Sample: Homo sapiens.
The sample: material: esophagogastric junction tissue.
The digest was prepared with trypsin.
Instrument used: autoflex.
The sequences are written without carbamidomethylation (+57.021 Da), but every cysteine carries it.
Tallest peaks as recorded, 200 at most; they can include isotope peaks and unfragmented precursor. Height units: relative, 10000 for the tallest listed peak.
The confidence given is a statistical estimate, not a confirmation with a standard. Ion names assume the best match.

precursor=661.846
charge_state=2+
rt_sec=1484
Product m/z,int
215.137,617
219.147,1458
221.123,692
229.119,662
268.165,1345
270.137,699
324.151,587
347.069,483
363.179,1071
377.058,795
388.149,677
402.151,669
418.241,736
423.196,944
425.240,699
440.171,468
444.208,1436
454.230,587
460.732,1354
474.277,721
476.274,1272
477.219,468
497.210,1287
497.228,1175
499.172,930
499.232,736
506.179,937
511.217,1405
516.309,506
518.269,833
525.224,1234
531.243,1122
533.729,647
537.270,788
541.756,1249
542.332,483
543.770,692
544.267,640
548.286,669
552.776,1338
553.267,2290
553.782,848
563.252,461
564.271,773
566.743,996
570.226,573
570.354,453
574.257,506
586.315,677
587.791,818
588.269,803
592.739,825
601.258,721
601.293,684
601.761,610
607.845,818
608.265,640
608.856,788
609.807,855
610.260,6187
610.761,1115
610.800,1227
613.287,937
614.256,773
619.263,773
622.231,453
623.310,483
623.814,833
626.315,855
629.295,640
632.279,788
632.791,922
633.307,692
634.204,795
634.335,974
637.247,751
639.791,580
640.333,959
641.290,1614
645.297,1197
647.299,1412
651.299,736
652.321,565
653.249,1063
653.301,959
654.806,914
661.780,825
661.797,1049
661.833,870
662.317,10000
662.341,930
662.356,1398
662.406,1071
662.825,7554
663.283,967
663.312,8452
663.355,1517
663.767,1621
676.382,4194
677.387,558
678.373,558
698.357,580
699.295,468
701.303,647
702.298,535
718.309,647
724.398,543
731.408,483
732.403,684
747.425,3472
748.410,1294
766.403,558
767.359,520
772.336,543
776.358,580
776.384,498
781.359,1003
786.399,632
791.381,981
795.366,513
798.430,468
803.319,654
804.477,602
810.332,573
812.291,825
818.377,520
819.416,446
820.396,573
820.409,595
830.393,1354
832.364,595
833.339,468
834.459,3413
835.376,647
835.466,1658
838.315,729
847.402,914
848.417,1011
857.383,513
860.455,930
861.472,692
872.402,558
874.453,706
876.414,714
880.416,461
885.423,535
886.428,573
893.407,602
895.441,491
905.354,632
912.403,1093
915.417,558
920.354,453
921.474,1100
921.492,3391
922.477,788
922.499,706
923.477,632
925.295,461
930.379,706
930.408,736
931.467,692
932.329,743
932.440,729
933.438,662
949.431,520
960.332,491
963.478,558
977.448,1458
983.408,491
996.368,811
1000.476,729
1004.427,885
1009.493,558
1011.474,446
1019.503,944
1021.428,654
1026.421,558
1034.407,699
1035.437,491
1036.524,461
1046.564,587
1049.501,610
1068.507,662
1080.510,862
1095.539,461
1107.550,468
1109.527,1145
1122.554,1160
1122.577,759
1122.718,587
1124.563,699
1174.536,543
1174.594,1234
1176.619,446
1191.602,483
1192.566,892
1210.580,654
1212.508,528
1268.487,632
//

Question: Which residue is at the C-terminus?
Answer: Lysine (K)

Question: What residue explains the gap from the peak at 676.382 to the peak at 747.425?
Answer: Here the gap is 71.043, a match for alanine (A) with its residue mass of 71.037.

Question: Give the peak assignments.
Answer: 476.27 (y4+), 676.38 (y6+ +SI), 747.43 (y7+ +A), 834.46 (y8+ +S), 921.49 (y9+ +S), 518.27 (y10++ +N), 1122.55 (y11+ +S), 647.30 (b7+), 847.40 (b9+ +SI), 552.78 (y11-H2O++), 553.27 (y11-NH3++), 1191.60 (y12-H2O+), 1192.57 (y12-NH3+), 629.30 (b7-H2O+), 830.39 (b9-NH3+), 819.42 (a9+), 677.39 (y6+ isotope), 835.47 (y8+ isotope), 922.50 (y9+ isotope)

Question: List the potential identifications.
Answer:
- ISSNSSASILESK, 0.99

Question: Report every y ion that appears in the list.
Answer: y4, y6, y7, y8, y9, y10 and y11.

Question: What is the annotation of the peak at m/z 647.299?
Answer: Peak m/z 647.299 -> b7+: the first 7 residues (ISSNSSA), charge 1+.